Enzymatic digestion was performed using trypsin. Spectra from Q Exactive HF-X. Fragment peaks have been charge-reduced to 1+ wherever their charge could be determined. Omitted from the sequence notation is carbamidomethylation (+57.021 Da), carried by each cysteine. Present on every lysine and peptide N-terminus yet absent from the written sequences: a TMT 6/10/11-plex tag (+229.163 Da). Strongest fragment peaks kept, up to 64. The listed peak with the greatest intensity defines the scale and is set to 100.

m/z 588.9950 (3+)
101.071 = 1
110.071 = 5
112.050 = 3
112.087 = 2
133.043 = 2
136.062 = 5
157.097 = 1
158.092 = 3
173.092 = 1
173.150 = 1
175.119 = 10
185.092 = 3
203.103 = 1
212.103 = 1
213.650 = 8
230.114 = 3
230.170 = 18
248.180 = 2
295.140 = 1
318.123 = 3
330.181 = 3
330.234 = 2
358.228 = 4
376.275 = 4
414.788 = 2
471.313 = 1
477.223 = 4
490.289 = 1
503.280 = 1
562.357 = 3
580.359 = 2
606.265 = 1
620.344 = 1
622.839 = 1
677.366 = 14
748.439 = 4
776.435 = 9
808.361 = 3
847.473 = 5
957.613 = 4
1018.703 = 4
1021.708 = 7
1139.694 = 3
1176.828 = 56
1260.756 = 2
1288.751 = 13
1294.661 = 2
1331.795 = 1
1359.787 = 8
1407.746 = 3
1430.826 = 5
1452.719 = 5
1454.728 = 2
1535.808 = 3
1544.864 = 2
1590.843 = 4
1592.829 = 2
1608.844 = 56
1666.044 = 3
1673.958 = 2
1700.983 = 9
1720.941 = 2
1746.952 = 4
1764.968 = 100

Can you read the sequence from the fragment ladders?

The 3+ precursor ion, m/z 588.9950, has neutral mass 1763.963 Da.

y series (read from the C-terminus; start 19.018, water plus a proton):
y1 175.119: +156.101 = R
y? 477.223: +302.104 = an unassigned stretch
y? 606.265: +129.042 = E
y? 808.361: +202.096 = perhaps A + M, or T + T (order unknown)
y? 1294.661: +486.300 = perhaps E + K(+229.16) (order unknown)
y? 1407.746: +113.085 = L/I
Remaining mass between the last y ion and MH+: 357.22 = Q with the terminal +229.16

The b ions, taken from the N-terminus, build up from a proton (1.007):
b1 358.228: +357.221 = Q with the terminal +229.16
b2 471.313: +113.085 = L/I
b4 957.613: +486.300 = perhaps E + K(+229.16) (order unknown)
b? 1288.751: +331.138 = an unassigned stretch
b? 1359.787: +71.036 = A
b? 1430.826: +71.039 = A
b? 1590.843: +160.017 = C(+57.02)
From the last b ion to the whole peptide (MH+, less water): 156.12 = R

Putting the steps together: QL<gap 486.300><gap 202.096>EAACR. This is not a full sequence. Any L could be I.

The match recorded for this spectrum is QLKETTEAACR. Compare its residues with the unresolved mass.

Gap 486.300 -> K(tmt)E (486.300)
Gap 202.096 -> TT (202.095)
The peptide's calculated mass is 1763.961 Da.

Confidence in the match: near certain
Interpreted peaks: precursor at 1764.97 | tag ion at 230.17 | b7 at 1288.75 | y1 at 175.12 | b8 at 1359.79 | b9 at 1430.83 | b1 at 358.23 | b4 at 957.61 | b10 at 1590.84 | y4 at 477.22 | y10 at 1407.75 | y2-17 at 318.12 | y1-17 at 158.09 | y7 at 808.36 | y9 at 1294.66 | b3^2 at 414.79 | immonium C(cam) at 133.04 | a1 at 330.23 | b6^2 at 580.36 | immonium R-17 at 112.09 | a7 at 1260.76 | a8 at 1331.80 | immonium Q at 101.07 | y5 at 606.27 | b2 at 471.31